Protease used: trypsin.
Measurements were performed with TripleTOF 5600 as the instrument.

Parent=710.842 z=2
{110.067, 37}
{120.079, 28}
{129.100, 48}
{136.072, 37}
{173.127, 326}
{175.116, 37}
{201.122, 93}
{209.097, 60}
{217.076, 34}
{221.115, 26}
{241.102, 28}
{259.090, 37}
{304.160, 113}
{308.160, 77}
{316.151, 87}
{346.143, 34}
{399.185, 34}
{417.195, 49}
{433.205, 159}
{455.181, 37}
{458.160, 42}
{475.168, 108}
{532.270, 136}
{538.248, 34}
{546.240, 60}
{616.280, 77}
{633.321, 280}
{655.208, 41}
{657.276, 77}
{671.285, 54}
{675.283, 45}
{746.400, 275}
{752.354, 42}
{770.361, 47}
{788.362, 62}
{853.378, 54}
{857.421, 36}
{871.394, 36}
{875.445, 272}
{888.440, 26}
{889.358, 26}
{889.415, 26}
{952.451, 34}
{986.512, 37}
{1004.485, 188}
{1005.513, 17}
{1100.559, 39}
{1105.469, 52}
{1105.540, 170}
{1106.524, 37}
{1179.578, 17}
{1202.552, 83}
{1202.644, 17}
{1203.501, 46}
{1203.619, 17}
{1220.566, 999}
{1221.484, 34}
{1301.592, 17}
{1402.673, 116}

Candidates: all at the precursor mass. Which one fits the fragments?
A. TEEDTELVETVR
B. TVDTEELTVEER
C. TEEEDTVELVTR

B - TVDTEELTVEER.

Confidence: high
Peak annotations: 175.116 (y1) | 304.160 (y2) | 433.205 (y3) | 532.270 (y4) | 633.321 (y5) | 746.400 (y6) | 875.445 (y7) | 1004.485 (y8) | 1105.540 (y9) | 1220.566 (y10) | 201.122 (b2) | 316.151 (b3) | 417.195 (b4) | 546.240 (b5) | 675.283 (b6) | 788.362 (b7) | 889.415 (b8) | 857.421 (y7-H2O) | 1202.552 (y10-H2O) | 399.185 (b4-H2O) | 657.276 (b6-H2O) | 770.361 (b7-H2O) | 871.394 (b8-H2O) | 173.127 (a2) | 259.090 (internal EE) | 475.168 (internal DTEE)